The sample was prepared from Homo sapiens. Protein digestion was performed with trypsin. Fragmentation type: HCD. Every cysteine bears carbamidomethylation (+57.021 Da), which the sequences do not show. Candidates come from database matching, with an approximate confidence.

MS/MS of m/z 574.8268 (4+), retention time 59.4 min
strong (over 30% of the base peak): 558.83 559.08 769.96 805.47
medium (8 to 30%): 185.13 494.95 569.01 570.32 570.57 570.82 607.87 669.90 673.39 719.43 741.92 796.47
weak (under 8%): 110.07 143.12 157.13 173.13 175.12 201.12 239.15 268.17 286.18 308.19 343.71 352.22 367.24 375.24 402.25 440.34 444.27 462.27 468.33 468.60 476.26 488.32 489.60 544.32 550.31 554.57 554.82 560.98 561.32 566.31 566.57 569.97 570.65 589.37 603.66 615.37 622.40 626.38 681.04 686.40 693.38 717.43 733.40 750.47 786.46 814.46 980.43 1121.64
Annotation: {"175.12": "y1+", "375.24": "y3+", "488.32": "y4+", "589.37": "y5+", "717.43": "y6+", "607.87": "y10++", "673.39": "y11++", "741.92": "y12++", "494.95": "y12+++", "681.04": "y17+++", "468.33": "b4+", "615.37": "b5+", "308.19": "b5++", "686.40": "b6+", "343.71": "b6++", "814.46": "b7+", "476.26": "b8++", "489.60": "b12+++", "569.97": "b14+++", "603.66": "b15+++", "733.40": "y12-NH3++", "239.15": "b2-NH3+", "622.40": "b6-CH4SO+", "750.47": "b7-CH4SO+", "440.34": "a4+", "558.83": "p-CH4SO++++", "570.32": "p-H2O++++", "570.57": "p-NH3++++", "110.07": "imm(H)", "559.08": "p-CH4SO++++ M+1", "570.82": "p-NH3++++ M+1"}
Suggested sequence: VRLVM(ox)AQHMIRDIQTLLSR
Confidence: 0.99
Modifications: oxidation on M5
Molecular formula: C98H174N32O27S2
Mass error: +4.9 ppm
Cleavages seen: 13 of 18
Source protein: Large proline-rich protein BAG6 (BAG6, P46379)
Location: 164-182
Precursor neutral mass: 2295.278 Da